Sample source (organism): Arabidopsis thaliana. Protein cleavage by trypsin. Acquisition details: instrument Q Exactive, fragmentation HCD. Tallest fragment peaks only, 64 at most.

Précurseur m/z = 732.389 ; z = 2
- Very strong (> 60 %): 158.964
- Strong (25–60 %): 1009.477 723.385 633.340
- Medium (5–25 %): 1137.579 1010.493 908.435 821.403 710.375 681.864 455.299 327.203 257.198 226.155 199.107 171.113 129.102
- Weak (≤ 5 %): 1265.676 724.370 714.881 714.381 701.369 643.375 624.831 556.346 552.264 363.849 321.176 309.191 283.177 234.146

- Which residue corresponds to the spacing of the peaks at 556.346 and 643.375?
  The peaks are 87.029 apart, matching serine (S) with residue mass 87.032.

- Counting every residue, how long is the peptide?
  A total of 15 residues.

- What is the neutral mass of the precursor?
  Evaluating 2 × (m/z − 1.00728) gives 1462.763 Da.

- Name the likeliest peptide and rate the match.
  TPKKTSPTAGSSSSK
How sure: 0.99

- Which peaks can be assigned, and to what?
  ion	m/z
y(13)++	633.340
y(11)	1009.477
parent-H2O++	723.385
y(14)++	681.864
y(1)-H2O	129.102
y(10)	908.435
y(12)	1137.579
y(9)	821.403
b(3)	327.203
a(2)	171.113
internal PK	226.155
internal KK	257.198
b(2)	199.107
b(4)	455.299
y(6)	552.264
y(13)-NH3++	624.831
y(13)	1265.676
b(5)	556.346
b(3)-H2O	309.191
b(6)	643.375
y(3)	321.176
y(2)	234.146

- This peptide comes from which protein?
  DEK domain-containing chromatin-associated protein 3 (DEK3, Q9SUA1), residues 482 to 496; it is shared, with other genes numbering 4.

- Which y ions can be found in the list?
  y2, y3, y6, y9, y10, y11, y12, y13 and y14.

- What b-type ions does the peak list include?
  b2, b3, b4, b5 and b6.

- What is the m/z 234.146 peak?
  m/z 234.146 is identified as y(2), representing the last 2 residues (SK), charge 1+.